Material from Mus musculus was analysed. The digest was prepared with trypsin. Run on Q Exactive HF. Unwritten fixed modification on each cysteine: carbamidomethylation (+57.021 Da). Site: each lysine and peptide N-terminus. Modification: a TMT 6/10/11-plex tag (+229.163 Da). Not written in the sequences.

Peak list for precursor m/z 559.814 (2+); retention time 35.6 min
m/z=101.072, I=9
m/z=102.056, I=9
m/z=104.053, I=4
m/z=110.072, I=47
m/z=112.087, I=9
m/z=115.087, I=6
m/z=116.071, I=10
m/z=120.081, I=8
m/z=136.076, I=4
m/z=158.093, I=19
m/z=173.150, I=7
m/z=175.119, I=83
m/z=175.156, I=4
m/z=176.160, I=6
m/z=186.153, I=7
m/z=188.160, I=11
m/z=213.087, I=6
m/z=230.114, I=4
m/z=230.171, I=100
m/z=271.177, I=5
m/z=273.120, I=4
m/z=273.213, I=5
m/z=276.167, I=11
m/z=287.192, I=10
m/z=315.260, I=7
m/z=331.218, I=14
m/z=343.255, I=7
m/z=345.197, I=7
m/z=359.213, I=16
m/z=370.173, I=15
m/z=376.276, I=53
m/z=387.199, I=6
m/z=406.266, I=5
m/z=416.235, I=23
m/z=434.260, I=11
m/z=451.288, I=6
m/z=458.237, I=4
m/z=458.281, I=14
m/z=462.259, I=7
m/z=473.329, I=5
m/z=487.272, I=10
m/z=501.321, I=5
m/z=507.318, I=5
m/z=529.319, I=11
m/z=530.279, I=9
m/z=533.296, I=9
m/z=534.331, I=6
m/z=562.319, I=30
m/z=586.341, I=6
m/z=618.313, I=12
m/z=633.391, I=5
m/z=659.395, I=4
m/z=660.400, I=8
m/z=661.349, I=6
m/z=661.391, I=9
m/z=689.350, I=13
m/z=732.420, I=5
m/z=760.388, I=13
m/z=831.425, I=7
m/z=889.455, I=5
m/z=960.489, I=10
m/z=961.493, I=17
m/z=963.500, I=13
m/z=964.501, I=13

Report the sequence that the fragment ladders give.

The neutral mass calculated from the precursor m/z 559.814 and charge 2+ is 1117.613 Da.

Series: b; read from: N-terminus; start: a proton (1.007):
b1 359.213: +358.206 = E with the terminal +229.16
b2 487.272: +128.059 = Q
b3 618.313: +131.041 = M
b4 689.350: +71.037 = A
b5 760.388: +71.038 = A
b6 831.425: +71.037 = A
What remains between the final b ion and the whole peptide (MH+, less water)? 269.19 = a gap that could be L/I + R

Partial sequence: EQMAAA<gap 269.19>.

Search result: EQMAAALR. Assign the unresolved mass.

The gap of 269.19 is LR, calculated 269.185.
Calculated mass 1117.612 Da; observed 1117.613 Da.

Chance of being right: 95%
Marked peaks: imm Q = 101.07, imm E = 102.06, imm M = 104.05, imm R-17 = 112.09, y1-17 = 158.09, y1 = 175.12, cleaved tag = 230.17, y2-17 = 271.18, a1 = 331.22, b1 = 359.21, b2 = 487.27, y5 = 501.32, b3 = 618.31, b4 = 689.35, b5 = 760.39, b6 = 831.43
Further peaks fit a co-eluting peptide: GFQVAPDR/2 at m/z 559.81, with y3 = 387.20, b2 = 434.26, y4 = 458.24, b3 = 562.32, b4 = 661.39